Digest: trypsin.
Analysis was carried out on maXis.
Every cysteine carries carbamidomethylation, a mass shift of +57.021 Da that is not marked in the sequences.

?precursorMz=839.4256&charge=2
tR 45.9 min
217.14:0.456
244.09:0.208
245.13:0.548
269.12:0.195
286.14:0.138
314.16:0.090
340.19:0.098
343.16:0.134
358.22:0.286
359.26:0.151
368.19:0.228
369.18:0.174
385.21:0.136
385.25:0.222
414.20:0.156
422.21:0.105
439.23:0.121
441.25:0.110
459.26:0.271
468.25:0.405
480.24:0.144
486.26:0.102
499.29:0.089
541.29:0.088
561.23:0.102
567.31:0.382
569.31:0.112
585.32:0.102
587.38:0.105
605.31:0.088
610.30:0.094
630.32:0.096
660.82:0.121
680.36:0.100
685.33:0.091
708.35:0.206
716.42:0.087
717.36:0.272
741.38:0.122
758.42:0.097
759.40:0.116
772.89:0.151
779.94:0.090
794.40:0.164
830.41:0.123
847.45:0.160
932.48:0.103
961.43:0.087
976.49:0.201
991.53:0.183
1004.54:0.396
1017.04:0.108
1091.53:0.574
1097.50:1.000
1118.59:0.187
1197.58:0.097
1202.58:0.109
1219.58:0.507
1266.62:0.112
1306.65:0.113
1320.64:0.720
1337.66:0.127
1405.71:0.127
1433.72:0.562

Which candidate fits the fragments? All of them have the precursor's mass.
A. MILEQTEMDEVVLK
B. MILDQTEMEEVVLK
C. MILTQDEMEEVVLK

Answer: C
b and y ions matched in the spectrum: 8 for A, 11 for B and 15 for C.

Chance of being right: 99%
Fragment ions:
* 217.14 = a2
* 244.09 = internal-QD
* 245.13 = b2
* 358.22 = b3
* 359.26 = y3
* 441.25 = b4-18
* 459.26 = b4
* 480.24 = y8-17^2+
* 569.31 = b5-18
* 587.38 = y5
* 610.30 = y10^2+
* 660.82 = y11^2+
* 708.35 = y12-18^2+
* 716.42 = y6
* 717.36 = y12^2+
* 830.41 = precursor-18^2+
* 847.45 = y7
* 976.49 = y8
* 1091.53 = y9
* 1219.58 = y10
* 1320.64 = y11
* 1433.72 = y12